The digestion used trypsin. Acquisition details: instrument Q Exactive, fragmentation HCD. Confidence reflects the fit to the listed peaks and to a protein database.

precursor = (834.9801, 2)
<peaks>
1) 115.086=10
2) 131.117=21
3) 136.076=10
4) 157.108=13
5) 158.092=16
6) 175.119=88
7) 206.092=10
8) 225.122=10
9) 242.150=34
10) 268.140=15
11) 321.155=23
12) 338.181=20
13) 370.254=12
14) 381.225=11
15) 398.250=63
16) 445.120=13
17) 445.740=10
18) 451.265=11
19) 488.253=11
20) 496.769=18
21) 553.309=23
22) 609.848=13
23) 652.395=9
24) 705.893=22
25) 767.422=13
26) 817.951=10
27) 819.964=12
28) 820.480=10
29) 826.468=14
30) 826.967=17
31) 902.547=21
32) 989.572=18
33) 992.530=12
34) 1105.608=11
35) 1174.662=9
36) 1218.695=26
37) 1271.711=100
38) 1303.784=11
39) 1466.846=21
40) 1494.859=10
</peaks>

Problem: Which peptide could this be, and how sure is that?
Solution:
* LQRPGQSPQLLIYR | firm, 99%

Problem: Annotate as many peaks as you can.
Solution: y1+ at 175.12, y2+ at 338.18, y3+ at 451.27, y7+ at 902.55, y8+ at 989.57, y10+ at 1174.66, y11+ at 1271.71, b2+ at 242.15, b3+ at 398.25, b7+ at 767.42, b9+ at 992.53, b9++ at 496.77, b10+ at 1105.61, b10++ at 553.31, b11+ at 1218.70, b11++ at 609.85, b13+ at 1494.86, y1-H2O+ at 157.11, y1-NH3+ at 158.09, y2-NH3+ at 321.16, y12-NH3++ at 705.89, b2-NH3+ at 225.12, b3-NH3+ at 381.23, b9-NH3++ at 488.25, a3+ at 370.25, a13+ at 1466.85, precursor-NH3++ at 826.47, imm Y at 136.08, precursor-NH3++ 13C at 826.97

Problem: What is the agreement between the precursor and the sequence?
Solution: m/z calculated: 834.9808. Resulting error: -0.9 ppm.

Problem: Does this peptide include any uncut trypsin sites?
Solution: None were missed.

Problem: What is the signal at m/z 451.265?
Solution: Ion: y3+. m/z: 451.265. Corresponds to the last 3 residues (IYR), charge 1+.